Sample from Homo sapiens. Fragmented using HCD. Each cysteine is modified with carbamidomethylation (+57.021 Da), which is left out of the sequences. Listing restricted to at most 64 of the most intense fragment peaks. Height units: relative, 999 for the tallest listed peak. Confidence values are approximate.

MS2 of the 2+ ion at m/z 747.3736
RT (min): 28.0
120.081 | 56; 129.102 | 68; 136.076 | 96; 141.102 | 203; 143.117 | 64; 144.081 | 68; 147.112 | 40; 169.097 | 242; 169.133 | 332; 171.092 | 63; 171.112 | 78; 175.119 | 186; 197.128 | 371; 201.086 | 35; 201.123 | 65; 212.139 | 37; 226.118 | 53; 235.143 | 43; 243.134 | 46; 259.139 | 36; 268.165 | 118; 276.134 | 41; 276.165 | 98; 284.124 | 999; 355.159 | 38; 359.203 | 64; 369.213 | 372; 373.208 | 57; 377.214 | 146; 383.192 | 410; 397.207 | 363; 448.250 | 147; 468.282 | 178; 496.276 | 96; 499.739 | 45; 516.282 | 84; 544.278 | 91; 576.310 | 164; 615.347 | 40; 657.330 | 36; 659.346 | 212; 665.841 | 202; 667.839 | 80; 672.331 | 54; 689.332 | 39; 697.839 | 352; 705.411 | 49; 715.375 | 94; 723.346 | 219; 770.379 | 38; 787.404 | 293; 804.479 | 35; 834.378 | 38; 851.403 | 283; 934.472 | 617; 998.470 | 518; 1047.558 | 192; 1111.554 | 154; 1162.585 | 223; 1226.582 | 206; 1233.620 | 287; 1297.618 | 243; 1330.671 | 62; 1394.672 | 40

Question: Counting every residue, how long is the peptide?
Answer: The peptide is 13 residues long.

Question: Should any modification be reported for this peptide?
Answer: Yes. Modification(s): oxidation on M8.

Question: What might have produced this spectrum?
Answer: VPADIFQM[+15.9949]QATTR
Assignment confidence: almost certain, 99%

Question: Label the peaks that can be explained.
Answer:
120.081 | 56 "immonium F"; 129.102 | 68 "?"; 136.076 | 96 "?"; 141.102 | 203 "internal PA-CO"; 143.117 | 64 "?"; 144.081 | 68 "?"; 147.112 | 40 "?"; 169.097 | 242 "internal PA"; 169.133 | 332 "a2"; 171.092 | 63 "?"; 171.112 | 78 "?"; 175.119 | 186 "y1"; 197.128 | 371 "b2"; 201.086 | 35 "?"; 201.123 | 65 "?"; 212.139 | 37 "?"; 226.118 | 53 "?"; 235.143 | 43 "?"; 243.134 | 46 "?"; 259.139 | 36 "y2-NH3"; 268.165 | 118 "b3"; 276.134 | 41 "internal FQ"; 276.165 | 98 "y2"; 284.124 | 999 "internal PAD"; 355.159 | 38 "?"; 359.203 | 64 "y3-H2O"; 369.213 | 372 "?"; 373.208 | 57 "?"; 377.214 | 146 "y3"; 383.192 | 410 "b4"; 397.207 | 363 "internal PADI"; 448.250 | 147 "y4"; 468.282 | 178 "a5"; 496.276 | 96 "b5"; 499.739 | 45 "y8++"; 516.282 | 84 "?"; 544.278 | 91 "internal PADIF"; 576.310 | 164 "y5"; 615.347 | 40 "?"; 657.330 | 36 "?"; 659.346 | 212 "y6-CH4SO"; 665.841 | 202 "y12-CH4SO++"; 667.839 | 80 "?"; 672.331 | 54 "internal PADIFQ"; 689.332 | 39 "y12-NH3++"; 697.839 | 352 "y12++"; 705.411 | 49 "?"; 715.375 | 94 "p-CH4SO++"; 723.346 | 219 "y6"; 770.379 | 38 "?"; 787.404 | 293 "y7-CH4SO"; 804.479 | 35 "?"; 834.378 | 38 "y7-NH3"; 851.403 | 283 "y7"; 934.472 | 617 "y8-CH4SO"; 998.470 | 518 "y8"; 1047.558 | 192 "y9-CH4SO"; 1111.554 | 154 "y9"; 1162.585 | 223 "y10-CH4SO"; 1226.582 | 206 "y10"; 1233.620 | 287 "y11-CH4SO"; 1297.618 | 243 "y11"; 1330.671 | 62 "y12-CH4SO"; 1394.672 | 40 "y12"

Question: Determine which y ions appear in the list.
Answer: y1, y2, y3, y4, y5, y6, y7, y8, y9, y10, y11 and y12.

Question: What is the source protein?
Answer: Fibulin-5 (FBLN5, Q9UBX5), residues 361 to 373.